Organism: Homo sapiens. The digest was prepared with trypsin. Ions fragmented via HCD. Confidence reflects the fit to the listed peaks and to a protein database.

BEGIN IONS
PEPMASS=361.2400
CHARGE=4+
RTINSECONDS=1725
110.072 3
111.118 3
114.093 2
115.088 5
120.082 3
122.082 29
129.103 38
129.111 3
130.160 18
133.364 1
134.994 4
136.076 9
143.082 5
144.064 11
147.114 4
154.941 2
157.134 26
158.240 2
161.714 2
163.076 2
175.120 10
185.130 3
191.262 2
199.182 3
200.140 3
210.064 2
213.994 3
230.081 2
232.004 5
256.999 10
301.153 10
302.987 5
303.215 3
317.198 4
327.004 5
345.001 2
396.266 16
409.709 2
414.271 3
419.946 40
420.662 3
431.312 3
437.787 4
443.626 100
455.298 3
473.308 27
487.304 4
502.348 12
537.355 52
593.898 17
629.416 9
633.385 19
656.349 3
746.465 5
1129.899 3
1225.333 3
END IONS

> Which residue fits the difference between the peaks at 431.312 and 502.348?
Measured gap 71.036 versus residue mass 71.037: a match to alanine (A).

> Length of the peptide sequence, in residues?
Length: 13 residues.

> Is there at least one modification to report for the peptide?
None.

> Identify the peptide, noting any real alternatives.
  IAAIKAKIMAKKR, fairly confident

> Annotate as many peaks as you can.
115.088  internal AA-CO
143.082  internal AA
157.134  a2
175.120  y1
185.130  b2
200.140  internal KA
303.215  y2
317.198  y5 2+
396.266  y10 3+
419.946  y11 3+
431.312  y3
437.787  y7 2+
443.626  y12 3+
473.308  y8 2+
502.348  y4
537.355  y9 2+
593.898  y10 2+
629.416  y11 2+
633.385  y5
746.465  y6

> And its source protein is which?
Parafibromin (CDC73, Q6P1J9), residues 182 to 194.